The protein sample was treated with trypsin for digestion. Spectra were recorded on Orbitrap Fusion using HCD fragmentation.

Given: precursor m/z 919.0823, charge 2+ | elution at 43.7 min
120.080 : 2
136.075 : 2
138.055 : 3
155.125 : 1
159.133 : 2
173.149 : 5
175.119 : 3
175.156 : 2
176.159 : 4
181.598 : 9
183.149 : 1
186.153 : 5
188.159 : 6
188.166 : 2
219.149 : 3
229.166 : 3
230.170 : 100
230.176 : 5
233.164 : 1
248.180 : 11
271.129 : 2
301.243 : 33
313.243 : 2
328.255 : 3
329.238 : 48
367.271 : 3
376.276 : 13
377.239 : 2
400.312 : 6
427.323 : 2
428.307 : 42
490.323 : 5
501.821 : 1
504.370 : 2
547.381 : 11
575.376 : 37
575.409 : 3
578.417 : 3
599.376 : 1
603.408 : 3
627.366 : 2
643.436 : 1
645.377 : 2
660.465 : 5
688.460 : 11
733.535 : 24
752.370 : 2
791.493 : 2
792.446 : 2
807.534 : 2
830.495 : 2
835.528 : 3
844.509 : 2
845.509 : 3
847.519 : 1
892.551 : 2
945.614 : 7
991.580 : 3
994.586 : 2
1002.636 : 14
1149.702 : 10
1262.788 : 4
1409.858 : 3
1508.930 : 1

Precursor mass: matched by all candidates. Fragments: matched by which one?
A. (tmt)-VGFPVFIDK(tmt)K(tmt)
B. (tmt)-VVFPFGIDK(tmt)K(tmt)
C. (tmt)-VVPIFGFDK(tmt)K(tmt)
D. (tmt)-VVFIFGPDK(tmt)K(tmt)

It's D: (tmt)-VVFIFGPDK(tmt)K(tmt). b and y ions that find a matching peak: 4 for A, 8 for B, 6 for C and 15 for D.

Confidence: 99%
Interpreted peaks: 120.080 imm. F | 230.170 intact tag | 301.243 a1 | 329.238 b1 | 376.276 y1 | 400.312 a2 | 428.307 b2 | 501.821 y5^2 | 547.381 a3 | 575.376 b3 | 627.366 internal GPDK(tmt) | 660.465 a4 | 688.460 b4 | 733.535 y2 | 807.534 a5 | 835.528 b5 | 892.551 b6 | 945.614 y4 | 1002.636 y5 | 1149.702 y6 | 1262.788 y7 | 1409.858 y8 | 1508.930 y9